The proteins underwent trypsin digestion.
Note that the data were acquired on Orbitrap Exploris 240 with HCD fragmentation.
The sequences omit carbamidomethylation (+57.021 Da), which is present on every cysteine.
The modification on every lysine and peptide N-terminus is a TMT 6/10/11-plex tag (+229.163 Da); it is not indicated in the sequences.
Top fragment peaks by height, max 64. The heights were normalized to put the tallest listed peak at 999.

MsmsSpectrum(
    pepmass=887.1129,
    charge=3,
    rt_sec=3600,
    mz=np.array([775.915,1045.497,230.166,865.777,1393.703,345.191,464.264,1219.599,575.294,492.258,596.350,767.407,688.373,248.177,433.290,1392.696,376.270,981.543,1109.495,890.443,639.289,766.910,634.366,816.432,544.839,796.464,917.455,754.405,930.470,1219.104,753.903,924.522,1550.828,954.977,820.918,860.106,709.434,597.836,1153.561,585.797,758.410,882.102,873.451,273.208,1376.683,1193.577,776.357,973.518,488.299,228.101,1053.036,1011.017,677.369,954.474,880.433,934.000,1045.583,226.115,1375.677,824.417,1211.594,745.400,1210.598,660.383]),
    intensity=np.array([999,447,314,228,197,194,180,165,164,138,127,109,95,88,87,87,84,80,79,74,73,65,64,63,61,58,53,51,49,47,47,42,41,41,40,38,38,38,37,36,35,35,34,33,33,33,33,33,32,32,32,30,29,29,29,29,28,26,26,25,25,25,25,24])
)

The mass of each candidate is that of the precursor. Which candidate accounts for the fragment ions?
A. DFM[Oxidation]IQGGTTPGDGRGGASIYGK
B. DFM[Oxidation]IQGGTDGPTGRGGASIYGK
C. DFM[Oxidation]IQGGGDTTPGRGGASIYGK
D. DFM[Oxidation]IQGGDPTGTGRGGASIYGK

DFM[Oxidation]IQGGDPTGTGRGGASIYGK (D).

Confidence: secure
Peak assignments: 230.166 = cleaved tag, 345.191 = b1, 376.270 = y1, 433.290 = y2, 464.264 = a2, 492.258 = b2, 575.294 = b3-CH4SO, 596.350 = y3, 597.836 = y10++, 639.289 = b3, 688.373 = b4-CH4SO, 709.434 = y4, 766.910 = y14-H2O++, 767.407 = y14-NH3++, 775.915 = y14++, 796.464 = y5, 816.432 = b5-CH4SO, 824.417 = y15-H2O++, 865.777 = prec-CH4SO+++, 873.451 = b6-CH4SO, 880.433 = b5, 890.443 = y17++, 924.522 = y7, 930.470 = b7-CH4SO, 954.474 = y18++, 954.977 = y18++ 13C, 981.543 = y8, 1011.017 = y19++, 1045.497 = b8-CH4SO, 1109.495 = b8, 1550.828 = y14